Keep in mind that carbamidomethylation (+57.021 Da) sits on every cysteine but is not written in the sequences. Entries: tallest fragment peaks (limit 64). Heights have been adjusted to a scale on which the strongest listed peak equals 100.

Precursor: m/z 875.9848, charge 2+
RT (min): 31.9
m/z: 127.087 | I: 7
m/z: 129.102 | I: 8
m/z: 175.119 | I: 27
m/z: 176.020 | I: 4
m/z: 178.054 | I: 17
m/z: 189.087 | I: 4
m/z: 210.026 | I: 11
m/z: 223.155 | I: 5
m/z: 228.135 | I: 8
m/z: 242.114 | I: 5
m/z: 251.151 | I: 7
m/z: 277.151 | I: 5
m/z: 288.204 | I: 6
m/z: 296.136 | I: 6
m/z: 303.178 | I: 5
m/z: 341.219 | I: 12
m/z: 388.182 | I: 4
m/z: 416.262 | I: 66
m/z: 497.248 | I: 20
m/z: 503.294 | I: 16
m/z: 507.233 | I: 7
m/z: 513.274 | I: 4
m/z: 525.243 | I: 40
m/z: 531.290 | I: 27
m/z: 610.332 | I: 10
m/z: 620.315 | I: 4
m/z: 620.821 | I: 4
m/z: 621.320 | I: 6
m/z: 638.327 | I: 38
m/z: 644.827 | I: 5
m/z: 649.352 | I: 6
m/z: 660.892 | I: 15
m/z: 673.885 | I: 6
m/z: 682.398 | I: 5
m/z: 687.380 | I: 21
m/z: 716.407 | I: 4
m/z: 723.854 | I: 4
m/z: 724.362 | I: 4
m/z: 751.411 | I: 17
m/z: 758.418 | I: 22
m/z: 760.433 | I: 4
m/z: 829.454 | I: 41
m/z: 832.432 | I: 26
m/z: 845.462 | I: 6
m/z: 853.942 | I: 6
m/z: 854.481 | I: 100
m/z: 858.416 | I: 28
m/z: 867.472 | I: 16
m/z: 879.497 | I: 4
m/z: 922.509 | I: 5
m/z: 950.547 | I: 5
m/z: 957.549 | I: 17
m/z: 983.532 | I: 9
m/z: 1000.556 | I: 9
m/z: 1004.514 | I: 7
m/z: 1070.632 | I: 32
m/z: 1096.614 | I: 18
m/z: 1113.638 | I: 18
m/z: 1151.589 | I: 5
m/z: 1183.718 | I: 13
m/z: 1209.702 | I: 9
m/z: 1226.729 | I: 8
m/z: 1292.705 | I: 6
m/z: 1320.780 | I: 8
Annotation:
175.12 → y1
189.09 → b2
223.16 → HI-CO internal
228.14 → AGV internal
242.11 → b3-H2O
251.15 → HI internal
288.20 → y2
388.18 → b4
416.26 → y4
497.25 → a5
507.23 → b5-H2O
513.27 → y5-H2O
525.24 → b5
531.29 → y5
610.33 → a6
620.32 → b6-H2O
638.33 → b6
673.89 → y13-NH3++
682.40 → y13++
687.38 → y7
751.41 → b7
758.42 → y8
829.45 → y9
867.47 → p-NH3++
922.51 → b8
983.53 → y10-NH3
1000.56 → y10
1096.61 → y11-NH3
1113.64 → y11
1209.70 → y12-NH3
1226.73 → y12
Best candidate: TSAQHILK(+43.01)AAGVDGAIR
Conf.: 0.90
Theoretical neutral mass: 1749.9486 Da
Explained intensity: 54%
Protein's organism: Candidatus Nitrospira
Neutral mass: 1749.955 Da
Residues the ladder does not order: T1-S2, A3-Q4, G11-V12, G14-A15

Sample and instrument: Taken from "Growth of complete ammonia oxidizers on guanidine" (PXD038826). Taxon: Candidatus Nitrospira inopinata. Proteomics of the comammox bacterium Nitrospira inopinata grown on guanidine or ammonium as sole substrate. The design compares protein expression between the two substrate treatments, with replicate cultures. Digestion was done with trypsin. The measurements used Q Exactive HF as the mass spectrometer and HCD for fragmentation.